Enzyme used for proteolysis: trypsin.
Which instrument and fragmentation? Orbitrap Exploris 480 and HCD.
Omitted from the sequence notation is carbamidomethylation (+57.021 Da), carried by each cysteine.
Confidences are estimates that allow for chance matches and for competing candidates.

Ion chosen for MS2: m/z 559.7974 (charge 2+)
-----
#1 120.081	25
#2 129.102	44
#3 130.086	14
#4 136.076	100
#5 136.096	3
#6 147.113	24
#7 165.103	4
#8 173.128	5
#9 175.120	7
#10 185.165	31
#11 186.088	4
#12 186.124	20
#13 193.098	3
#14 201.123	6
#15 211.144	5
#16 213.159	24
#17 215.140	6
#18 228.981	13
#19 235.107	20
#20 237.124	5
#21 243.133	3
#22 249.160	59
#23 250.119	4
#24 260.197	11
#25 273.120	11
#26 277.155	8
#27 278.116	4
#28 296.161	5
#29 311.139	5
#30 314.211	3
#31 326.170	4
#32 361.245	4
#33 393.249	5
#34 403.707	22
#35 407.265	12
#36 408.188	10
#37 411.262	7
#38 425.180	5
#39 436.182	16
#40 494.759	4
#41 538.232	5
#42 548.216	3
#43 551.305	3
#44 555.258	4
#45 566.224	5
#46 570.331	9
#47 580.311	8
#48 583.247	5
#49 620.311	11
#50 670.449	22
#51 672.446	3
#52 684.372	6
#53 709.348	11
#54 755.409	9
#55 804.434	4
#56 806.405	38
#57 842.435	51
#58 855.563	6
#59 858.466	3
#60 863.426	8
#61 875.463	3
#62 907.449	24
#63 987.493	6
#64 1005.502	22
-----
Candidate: IYSANYFLK (secure)
Modifications: none; Formula: C55H79N11O14; Mass error: -0.5 ppm; Share of listed intensity explained: 54%; Bonds covered: 8 of 8; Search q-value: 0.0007; Residues whose order the peaks leave open: none
Ions assigned:
- 147.113: y1
- 260.197: y2
- 407.265: y3
- 570.331: y4
- 684.372: y5
- 755.409: y6
- 842.435: y7
- 1005.502: y8
- 277.155: b2
- 129.102: y1-H2O
- 130.086: y1-NH3
- 987.493: y8-H2O
- 249.160: a2
- 186.088: int. AN
- 250.119: int. NY-CO
- 273.120: int. SAN
- 278.116: int. NY
- 311.139: int. YF
- 425.180: int. NYF
- 436.182: int. YSAN
- 120.081: imm F
- 136.076: imm Y